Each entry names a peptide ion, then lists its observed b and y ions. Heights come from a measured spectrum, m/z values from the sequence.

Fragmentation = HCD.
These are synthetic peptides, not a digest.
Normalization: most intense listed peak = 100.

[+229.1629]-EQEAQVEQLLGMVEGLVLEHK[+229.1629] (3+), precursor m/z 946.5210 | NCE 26
257.17 14 y2²⁺
359.21 8 b1
376.28 77 y1
378.23 14 y4²⁺
427.77 12 y5²⁺
484.31 7 y6²⁺
487.27 7 b2
512.82 26 y7²⁺
513.33 100 y2
577.34 18 y8²⁺
616.31 12 b3
626.88 61 y9²⁺
642.38 66 y3
687.35 15 b4
692.40 7 y10²⁺
720.91 16 y11²⁺
755.46 84 y4
777.45 11 y12²⁺
815.41 32 b5
833.99 7 y13²⁺
854.53 58 y5
914.48 50 b6
967.61 14 y6
1024.64 51 y7
1043.52 26 b7
1153.68 64 y8
1171.58 23 b8
1252.75 26 y9
1284.66 19 b9
1397.75 23 b10
1440.81 32 y11
1454.77 8 b11

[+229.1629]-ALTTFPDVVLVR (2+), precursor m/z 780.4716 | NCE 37
175.12 51 y1
274.19 6 y2
301.21 62 b1
387.27 6 y3
414.29 41 b2
486.34 7 y4
515.34 27 b3
585.41 100 y5
616.39 34 b4
700.44 3 y6
763.46 57 b5
797.49 30 y7
944.56 17 y8
975.53 61 b7
1045.60 22 y9
1074.60 22 b8
1146.65 37 y10
1173.67 16 b9
1259.74 30 y11
1286.76 8 b10

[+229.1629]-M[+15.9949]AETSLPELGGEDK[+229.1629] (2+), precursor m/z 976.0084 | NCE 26
376.28 6 y1
377.21 1 b1
491.30 1 y2
577.29 1 b3
734.39 2 y5
765.37 2 b5
847.47 2 y6
878.45 5 b6
975.50 16 b7
976.51 100 y7
1073.57 10 y8
1186.65 1 y9
1273.68 1 y10
1374.73 2 y11
1575.74 2 b13

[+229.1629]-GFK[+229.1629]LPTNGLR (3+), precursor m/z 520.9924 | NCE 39
175.12 94 y1
287.19 12 b1
396.26 41 b3²⁺
434.26 12 b2
452.80 100 b4²⁺
501.33 12 b5²⁺
551.85 24 b6²⁺
564.36 12 y8²⁺
608.88 41 b7²⁺
637.39 88 b8²⁺
637.89 71 y9²⁺
657.37 47 y6
693.93 35 b9²⁺
770.45 12 y7

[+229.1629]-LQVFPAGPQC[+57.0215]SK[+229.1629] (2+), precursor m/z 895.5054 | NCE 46
343.25 67 b1
376.28 13 y1
463.31 11 y2
471.31 100 b2
570.38 22 b3
623.34 11 y3
717.45 7 b4
751.40 2 y4
848.45 5 y5
905.47 7 y6
976.51 2 y7
1073.56 3 y8

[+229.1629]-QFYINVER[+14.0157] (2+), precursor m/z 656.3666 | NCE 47
189.13 100 y1
318.18 5 y2
358.23 70 b1
417.25 4 y3
505.30 49 b2
531.29 3 y4
644.37 3 y5
668.36 32 b3
781.44 9 b4
807.44 2 y6
895.49 9 b5
954.50 2 y7

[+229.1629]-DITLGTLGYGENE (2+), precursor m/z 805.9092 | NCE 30
148.06 8 y1
262.10 74 y2
345.20 20 b1
391.15 5 y3
448.17 16 y4
458.28 20 b2
559.33 34 b3
611.23 11 y5
668.25 14 y6
672.41 39 b4
729.43 28 b5
781.34 6 y7
830.48 78 b6
943.57 61 b7
1000.59 100 b8
1163.65 45 b9
1220.67 20 b10
1349.71 33 b11

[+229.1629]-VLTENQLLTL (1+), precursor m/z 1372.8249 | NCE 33
233.15 1 y2
329.24 40 b1
442.32 42 b2
543.37 29 b3
672.41 43 b4
786.46 42 b5
914.51 100 b6
1027.60 80 b7
1140.68 46 b8
1241.73 15 b9

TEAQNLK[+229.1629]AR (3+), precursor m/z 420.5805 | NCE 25
175.12 2 y1
231.10 13 b2
302.13 1 b3
302.21 2 y3²⁺
358.75 2 y4²⁺
415.77 8 y5²⁺
479.80 12 y6²⁺
515.32 100 y7²⁺
579.84 22 y8²⁺